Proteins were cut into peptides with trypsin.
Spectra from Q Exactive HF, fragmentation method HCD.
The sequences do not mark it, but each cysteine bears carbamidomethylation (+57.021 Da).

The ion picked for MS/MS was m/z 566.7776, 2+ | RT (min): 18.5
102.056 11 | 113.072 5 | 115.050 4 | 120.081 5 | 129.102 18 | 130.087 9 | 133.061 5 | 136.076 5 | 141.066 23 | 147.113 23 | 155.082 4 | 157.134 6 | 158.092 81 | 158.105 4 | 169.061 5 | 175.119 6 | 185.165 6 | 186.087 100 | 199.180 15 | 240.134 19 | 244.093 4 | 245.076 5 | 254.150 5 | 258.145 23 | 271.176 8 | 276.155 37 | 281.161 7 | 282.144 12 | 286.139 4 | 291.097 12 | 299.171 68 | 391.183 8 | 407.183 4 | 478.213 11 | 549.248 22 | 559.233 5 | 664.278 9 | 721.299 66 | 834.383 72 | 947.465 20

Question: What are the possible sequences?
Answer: NAIIGDASDEK 99%

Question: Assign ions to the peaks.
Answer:
ion	m/z
b2	186.087
a2	158.092
y8	834.383
b3	299.171
y7	721.299
y2	276.155
y1	147.113
y2-H2O	258.145
y5	549.248
y9	947.465
y1-H2O	129.102
b3-NH3	282.144
y4	478.213
imm. E	102.056
y1-NH3	130.087
y6	664.278
y3	391.183
a3	271.176
b3-H2O	281.161
b2-NH3	169.061
internal DE	245.076
internal GDA	244.093
internal IGD	286.139

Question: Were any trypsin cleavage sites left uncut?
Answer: It has none.